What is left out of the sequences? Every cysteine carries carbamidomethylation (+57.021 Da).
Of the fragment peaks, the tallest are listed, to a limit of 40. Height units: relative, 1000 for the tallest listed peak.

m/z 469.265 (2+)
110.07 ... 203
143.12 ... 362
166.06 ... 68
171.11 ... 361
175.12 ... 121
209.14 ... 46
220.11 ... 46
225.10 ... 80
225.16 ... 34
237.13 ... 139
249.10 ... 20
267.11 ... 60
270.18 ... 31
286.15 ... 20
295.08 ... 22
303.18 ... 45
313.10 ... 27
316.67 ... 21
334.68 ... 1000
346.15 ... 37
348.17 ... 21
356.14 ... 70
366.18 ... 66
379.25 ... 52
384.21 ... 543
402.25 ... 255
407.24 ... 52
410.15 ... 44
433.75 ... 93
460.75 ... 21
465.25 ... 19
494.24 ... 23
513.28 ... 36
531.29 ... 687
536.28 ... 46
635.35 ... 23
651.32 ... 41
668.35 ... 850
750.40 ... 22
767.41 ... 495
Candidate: AVVHEVQR - 0.99
PTMs: none
Elemental formula: C40H68N14O12
Calculated monoisotopic mass: 936.5141 Da
Share of listed intensity explained: 93%
Neutral mass: 936.515 Da
Annotation: 110.07 -> immonium H, 143.12 -> a(2)+, 171.11 -> b(2)+, 175.12 -> y(1)+, 209.14 -> int. VH-CO, 237.13 -> int. VH, 249.10 -> int. HE-H2O, 267.11 -> int. HE, 270.18 -> b(3)+, 286.15 -> y(2)-NH3+, 303.18 -> y(2)+, 334.68 -> y(5)++, 348.17 -> int. VHE-H2O, 366.18 -> int. VHE, 379.25 -> a(4)+, 384.21 -> y(6)++, 402.25 -> y(3)+, 407.24 -> b(4)+, 433.75 -> y(7)++, 460.75 -> precursor-NH3++, 465.25 -> int. VVHE, 494.24 -> int. HEVQ, 513.28 -> y(4)-H2O+, 531.29 -> y(4)+, 536.28 -> b(5)+, 635.35 -> b(6)+, 651.32 -> y(5)-NH3+, 668.35 -> y(5)+, 750.40 -> y(6)-NH3+, 767.41 -> y(6)+

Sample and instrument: The sample was obtained from Homo sapiens. The method of fragmentation was HCD.